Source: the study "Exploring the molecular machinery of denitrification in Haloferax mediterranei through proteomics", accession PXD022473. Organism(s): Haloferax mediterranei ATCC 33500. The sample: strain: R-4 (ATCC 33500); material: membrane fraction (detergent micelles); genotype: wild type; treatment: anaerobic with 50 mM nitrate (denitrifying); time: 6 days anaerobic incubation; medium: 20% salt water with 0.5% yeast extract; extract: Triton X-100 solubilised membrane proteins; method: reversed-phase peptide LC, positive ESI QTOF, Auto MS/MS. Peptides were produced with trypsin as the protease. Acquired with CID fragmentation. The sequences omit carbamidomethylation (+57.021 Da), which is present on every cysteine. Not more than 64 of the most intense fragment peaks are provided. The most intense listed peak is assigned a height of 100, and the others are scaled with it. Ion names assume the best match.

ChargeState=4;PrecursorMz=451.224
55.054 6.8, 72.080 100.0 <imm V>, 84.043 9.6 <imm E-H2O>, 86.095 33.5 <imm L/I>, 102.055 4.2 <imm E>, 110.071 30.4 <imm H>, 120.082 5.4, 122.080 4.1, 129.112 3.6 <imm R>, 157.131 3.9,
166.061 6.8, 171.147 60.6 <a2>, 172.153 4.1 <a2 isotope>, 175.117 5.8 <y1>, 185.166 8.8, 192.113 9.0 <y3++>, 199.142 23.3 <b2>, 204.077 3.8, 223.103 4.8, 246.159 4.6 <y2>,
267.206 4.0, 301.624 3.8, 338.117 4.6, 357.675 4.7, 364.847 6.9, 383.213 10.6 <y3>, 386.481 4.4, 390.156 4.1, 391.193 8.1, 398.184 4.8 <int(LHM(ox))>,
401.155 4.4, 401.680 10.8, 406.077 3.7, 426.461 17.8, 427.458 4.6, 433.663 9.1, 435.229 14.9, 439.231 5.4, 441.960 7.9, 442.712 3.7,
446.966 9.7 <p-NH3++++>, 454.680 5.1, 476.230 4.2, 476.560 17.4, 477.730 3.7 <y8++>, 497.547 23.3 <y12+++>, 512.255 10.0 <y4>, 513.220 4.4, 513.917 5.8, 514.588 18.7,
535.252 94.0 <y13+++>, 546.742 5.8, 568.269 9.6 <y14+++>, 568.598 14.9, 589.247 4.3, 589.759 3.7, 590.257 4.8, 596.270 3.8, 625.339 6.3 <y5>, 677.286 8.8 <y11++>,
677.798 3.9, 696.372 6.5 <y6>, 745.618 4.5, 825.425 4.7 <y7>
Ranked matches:
#1 VVLHM(ox)DHEEAIEHAR, 0.98
PTMs: oxidation on M5
Molecular formula: C76H120N24O25S
Calculated mass: 1800.8577 Da
Share of listed intensity explained: 64%
Bonds covered: 12 of 14
Protein's organism: Haloferax mediterranei